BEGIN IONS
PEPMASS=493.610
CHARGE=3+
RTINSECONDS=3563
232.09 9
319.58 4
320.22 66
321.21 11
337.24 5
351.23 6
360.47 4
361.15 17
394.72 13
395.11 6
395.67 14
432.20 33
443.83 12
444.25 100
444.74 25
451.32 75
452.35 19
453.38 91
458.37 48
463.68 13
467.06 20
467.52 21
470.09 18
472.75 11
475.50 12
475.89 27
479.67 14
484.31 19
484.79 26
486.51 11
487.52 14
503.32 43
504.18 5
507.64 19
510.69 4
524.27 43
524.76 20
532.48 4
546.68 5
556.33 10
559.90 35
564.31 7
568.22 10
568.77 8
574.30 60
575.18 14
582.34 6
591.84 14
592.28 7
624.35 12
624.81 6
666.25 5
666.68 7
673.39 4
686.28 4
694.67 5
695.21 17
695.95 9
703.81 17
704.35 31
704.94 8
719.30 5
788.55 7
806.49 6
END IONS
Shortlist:
#1 [TMTpro]-ELTASVAAAEGR, confident, 99%
PTMs: a TMTpro tag on the N-terminus
Monoisotopic mass: 1477.8061 Da
Share of listed intensity explained: 41%
Protein's organism: Streptomyces formicae
Observed mass: 1477.808 Da
Residues whose order the peaks leave open: E1-L2, T3-A4, G11-R12
Peak identities: 232.09 [y2] | 337.24 [y7^2+] | 361.15 [y3] | 432.20 [y4] | 444.25 [b6-H2O^2+] | 453.38 [b6^2+] | 467.06 [y10^2+] | 503.32 [y5] | 504.18 [y5 iso1] | 524.27 [b8^2+] | 559.90 [b9^2+] | 574.30 [y6] | 575.18 [y6 iso1] | 624.35 [b10^2+] | 673.39 [y7] | 719.30 [b4] | 806.49 [b5]

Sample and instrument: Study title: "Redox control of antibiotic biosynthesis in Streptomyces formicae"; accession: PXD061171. The sample originates from Streptomyces formicae. Experimental condition: material: whole-cell biomass; medium: SFM agar; time: 5 days growth. Enzymatic digestion was performed using trypsin. Acquisition: CID on Orbitrap Eclipse. Fragment m/z values are accurate only to about 0.5.